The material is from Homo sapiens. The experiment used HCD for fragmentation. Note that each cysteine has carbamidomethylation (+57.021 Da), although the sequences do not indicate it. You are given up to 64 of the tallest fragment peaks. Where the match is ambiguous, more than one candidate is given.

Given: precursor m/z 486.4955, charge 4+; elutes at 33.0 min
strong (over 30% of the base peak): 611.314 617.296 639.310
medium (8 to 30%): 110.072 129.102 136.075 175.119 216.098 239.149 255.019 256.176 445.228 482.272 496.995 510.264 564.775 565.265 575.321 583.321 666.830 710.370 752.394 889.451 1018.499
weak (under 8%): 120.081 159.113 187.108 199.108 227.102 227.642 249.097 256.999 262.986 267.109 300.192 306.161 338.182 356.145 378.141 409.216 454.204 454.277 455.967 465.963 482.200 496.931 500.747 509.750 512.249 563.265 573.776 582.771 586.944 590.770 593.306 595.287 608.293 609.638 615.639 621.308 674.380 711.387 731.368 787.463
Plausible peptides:
1. VRPEEVSQEHIETAYR	0.99
Precursor mass error: -0.8 ppm
Source protein: Ubiquitin carboxyl-terminal hydrolase 48 (USP48, Q86UV5)
Residues: 18-33
Organism: Homo sapiens
Observed mass: 1941.953 Da
Stretches of unproven order: V1-R2, P3-E4
Ions assigned:
y1 +R 175.12
y2 +Y 338.18
y3 +A 409.22
y4 +T 510.26
y5 +E 639.31
y6 +I 752.39
y7 +H 889.45
y7++ 445.23
y8 +E 1018.50
y8++ 509.75
y9++ +Q 573.78
y10++ +S 617.30
y11++ +V 666.83
y14+++ +PEE 563.27
b2 +VR 256.18
b4 +PE 482.27
b5 +E 611.31
b5++ 306.16
b13+++ 512.25
y8-H2O++ 500.75
y9-H2O++ 564.78
y9-NH3++ 565.27
y10-H2O++ 608.29
b2-NH3 239.15
b2-NH3++ 120.08
b5-H2O 593.31
a4 454.28
a5 583.32
int(VS-CO) 159.11
int(VS) 187.11
int(PE-CO) 199.11
int(SQ) 216.10
int(PE) 227.10
int(EH-H2O) 249.10
int(EH) 267.11
int(PEE) 356.15
int(SQEH) 482.20
immonium H 110.07
immonium Y 136.08